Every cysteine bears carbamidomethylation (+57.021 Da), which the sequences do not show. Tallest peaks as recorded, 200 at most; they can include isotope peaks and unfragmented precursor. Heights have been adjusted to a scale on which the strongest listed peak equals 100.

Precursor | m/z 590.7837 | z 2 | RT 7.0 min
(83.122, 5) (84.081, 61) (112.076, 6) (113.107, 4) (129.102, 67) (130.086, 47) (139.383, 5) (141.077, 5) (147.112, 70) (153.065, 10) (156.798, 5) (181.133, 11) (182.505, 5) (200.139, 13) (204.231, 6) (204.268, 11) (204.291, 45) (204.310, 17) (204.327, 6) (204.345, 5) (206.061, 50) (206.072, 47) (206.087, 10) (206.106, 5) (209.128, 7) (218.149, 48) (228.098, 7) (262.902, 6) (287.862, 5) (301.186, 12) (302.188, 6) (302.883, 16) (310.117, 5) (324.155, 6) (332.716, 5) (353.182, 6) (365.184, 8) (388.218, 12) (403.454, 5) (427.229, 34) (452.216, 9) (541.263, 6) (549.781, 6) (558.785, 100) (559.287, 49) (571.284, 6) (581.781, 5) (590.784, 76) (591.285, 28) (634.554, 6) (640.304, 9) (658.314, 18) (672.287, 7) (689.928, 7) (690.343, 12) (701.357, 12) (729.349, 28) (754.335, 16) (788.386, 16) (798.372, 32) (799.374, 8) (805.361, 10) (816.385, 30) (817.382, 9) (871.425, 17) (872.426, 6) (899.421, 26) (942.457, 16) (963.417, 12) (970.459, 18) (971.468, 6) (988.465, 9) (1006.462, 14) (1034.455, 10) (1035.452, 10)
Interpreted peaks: y1 147.112; y2 218.149; y3 365.184; y4 452.216; y8 754.335; b3 427.229; b5 571.284; b6 658.314; b7 729.349; b8 816.385; b9 963.417; b10 1034.455; y1-H2O 129.102; y1-NH3 130.086; y2-H2O 200.139; y3-CH4SO 301.186; y4-CH4SO 388.218; y8-CH4SO 690.343; y9-CH4SO 805.361; b6-H2O 640.304; b8-H2O 798.372; b9-CH4SO 899.421; b10-CH4SO 970.459; a7 701.357; a8 788.386; a10 1006.462; precursor-CH4SO^2 558.785; precursor-H2O^2 581.781; precursor^2 590.784; imm K-NH3 84.081; precursor-CH4SO^2 13C 559.287; precursor^2 13C 591.285; b8-H2O 13C 799.374; b8 13C 817.382; b10-CH4SO 13C 971.468; b10 13C 1035.452
Interpretation: (ac)-RLDSGSASM(ox)AK [70%]

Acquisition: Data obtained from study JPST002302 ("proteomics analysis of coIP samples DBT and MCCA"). Species: Mus musculus. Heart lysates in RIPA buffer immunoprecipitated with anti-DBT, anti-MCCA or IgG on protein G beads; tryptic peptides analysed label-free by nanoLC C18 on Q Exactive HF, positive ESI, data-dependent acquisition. Sample details: genotype: wild type; treatment: IgG control pull-down. Enzyme used for proteolysis: trypsin. The data were collected using HCD fragmentation.